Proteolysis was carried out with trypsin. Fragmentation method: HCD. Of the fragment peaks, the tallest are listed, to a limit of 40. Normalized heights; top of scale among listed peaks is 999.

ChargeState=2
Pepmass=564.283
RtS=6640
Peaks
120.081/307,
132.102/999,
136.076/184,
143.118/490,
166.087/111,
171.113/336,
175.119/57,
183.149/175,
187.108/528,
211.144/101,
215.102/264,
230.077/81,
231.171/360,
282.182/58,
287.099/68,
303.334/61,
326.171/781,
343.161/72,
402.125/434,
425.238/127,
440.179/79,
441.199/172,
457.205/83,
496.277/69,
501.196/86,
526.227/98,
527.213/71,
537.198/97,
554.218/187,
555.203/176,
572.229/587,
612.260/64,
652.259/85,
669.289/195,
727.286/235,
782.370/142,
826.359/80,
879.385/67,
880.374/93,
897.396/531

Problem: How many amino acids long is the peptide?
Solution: It has 11 residues.

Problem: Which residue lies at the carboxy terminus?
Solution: Leucine or isoleucine (L/I).

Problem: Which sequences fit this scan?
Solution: AVGDNDPIDVL - 0.99

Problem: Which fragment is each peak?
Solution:
  132.102 y1
  143.118 a2
  171.113 b2
  183.149 int(PI-CO)
  187.108 int(DV-CO)
  211.144 int(PI)
  215.102 int(DV)
  230.077 int(DN)
  231.171 y2
  287.099 int(GDN)
  326.171 int(DPI)
  343.161 b4
  402.125 int(GDND)
  425.238 int(PIDV)
  440.179 b5-NH3
  441.199 int(DPID)
  457.205 b5
  554.218 b6-H2O
  555.203 b6-NH3
  572.229 b6
  652.259 b7-NH3
  669.289 b7
  782.370 b8
  879.385 b9-H2O
  880.374 b9-NH3
  897.396 b9

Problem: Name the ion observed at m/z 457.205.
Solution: m/z 457.205 is due to b5, that is, the first 5 residues (AVGDN), charge 1+.

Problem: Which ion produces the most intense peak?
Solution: Peak m/z 132.102 -> y1: the last residue (L), charge 1+.

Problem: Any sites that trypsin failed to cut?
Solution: No missed cleavages.